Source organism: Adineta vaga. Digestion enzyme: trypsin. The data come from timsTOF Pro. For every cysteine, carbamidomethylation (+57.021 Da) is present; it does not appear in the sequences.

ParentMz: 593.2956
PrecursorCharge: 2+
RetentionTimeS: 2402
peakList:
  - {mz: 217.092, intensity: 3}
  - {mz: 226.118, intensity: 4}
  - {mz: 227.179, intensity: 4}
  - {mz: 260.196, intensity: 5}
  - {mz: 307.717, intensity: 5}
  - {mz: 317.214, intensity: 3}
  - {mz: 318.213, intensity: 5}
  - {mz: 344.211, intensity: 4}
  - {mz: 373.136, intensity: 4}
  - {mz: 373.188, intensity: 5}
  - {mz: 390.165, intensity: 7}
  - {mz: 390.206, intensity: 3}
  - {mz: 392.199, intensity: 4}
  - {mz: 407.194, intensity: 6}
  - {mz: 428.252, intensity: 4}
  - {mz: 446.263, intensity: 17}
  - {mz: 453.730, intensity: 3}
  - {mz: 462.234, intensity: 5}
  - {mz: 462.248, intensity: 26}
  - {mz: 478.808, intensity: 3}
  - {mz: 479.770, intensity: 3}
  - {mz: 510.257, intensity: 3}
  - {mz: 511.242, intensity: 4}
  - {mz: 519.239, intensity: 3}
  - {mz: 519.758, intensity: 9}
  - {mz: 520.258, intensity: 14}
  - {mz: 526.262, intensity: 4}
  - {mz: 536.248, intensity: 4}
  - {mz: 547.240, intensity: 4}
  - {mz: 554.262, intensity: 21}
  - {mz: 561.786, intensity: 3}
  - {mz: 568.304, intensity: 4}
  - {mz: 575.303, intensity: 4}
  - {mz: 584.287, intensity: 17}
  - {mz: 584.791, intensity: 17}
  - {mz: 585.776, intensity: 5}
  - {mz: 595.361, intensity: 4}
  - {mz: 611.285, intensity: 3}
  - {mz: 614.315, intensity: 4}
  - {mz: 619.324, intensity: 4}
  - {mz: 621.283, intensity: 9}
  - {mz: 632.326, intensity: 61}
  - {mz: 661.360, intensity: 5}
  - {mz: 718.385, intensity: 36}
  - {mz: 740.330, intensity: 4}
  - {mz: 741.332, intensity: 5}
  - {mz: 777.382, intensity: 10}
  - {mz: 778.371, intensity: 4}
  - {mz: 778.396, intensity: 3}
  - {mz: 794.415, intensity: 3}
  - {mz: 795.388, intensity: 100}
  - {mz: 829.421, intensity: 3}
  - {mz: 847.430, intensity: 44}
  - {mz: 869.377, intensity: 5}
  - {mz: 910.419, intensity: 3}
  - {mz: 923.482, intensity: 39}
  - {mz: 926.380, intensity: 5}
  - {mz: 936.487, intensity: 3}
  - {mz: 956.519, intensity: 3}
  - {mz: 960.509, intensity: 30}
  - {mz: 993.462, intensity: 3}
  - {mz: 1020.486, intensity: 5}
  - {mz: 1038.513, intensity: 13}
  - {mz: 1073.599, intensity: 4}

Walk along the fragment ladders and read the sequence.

The precursor's neutral mass is 1184.577 Da, given m/z 593.2956 and charge 2+.

Start at 19.018 (water plus a proton) and follow the y series from the C-terminus:
y2 260.196: +241.178 = a gap that fits K + L/I (order open)
y3 317.214: +57.018 = G
y4 446.263: +129.049 = E
y5 575.303: +129.040 = E
y6 632.326: +57.023 = G
y7 795.388: +163.062 = Y
y8 923.482: +128.094 = K
y9 1038.513: +115.031 = D
From the last y ion to the intact peptide (MH+): 147.07 = F

b series | from N-terminus | start H+ (1.007):
b ion 554.262: +553.255 = a gap of unknown composition
b ion 611.285: +57.023 = G
b ion 740.330: +129.045 = E
b ion 869.377: +129.047 = E
b ion 926.380: +57.003 = G
Delta mass, final b ion to full peptide (MH+ minus water): 241.19 = a gap that fits K + L/I (order open)

Putting the steps together: FDKYGEEG[241.178 Da]. This is not a full sequence.

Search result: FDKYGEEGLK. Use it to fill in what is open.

LK weighs 241.179, for the gap of 241.178.
Whole peptide: calculated 1184.571 Da, measured 1184.577.

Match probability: 0.99
Assigned peaks: 795.388 [y(7)], 632.326 [y(6)], 923.482 [y(8)], 462.248 [y(8) 2+], 554.262 [b(4)], 584.791 [precursor-NH3 2+], 446.263 [y(4)], 584.287 [precursor-H2O 2+], 1038.513 [y(9)], 777.382 [y(7)-H2O], 519.758 [y(9) 2+], 407.194 [int DKY], 373.188 [b(3)-H2O], 1020.486 [y(9)-H2O], 260.196 [y(2)], 926.380 [b(8)], 869.377 [b(7)], 428.252 [y(4)-H2O], 511.242 [b(9)-H2O 2+], 373.136 [int GEEG], 536.248 [b(4)-H2O], 614.315 [y(6)-H2O], 778.371 [y(7)-NH3], 575.303 [y(5)], 740.330 [b(6)], 611.285 [b(5)], 317.214 [y(3)], 453.730 [y(8)-NH3 2+]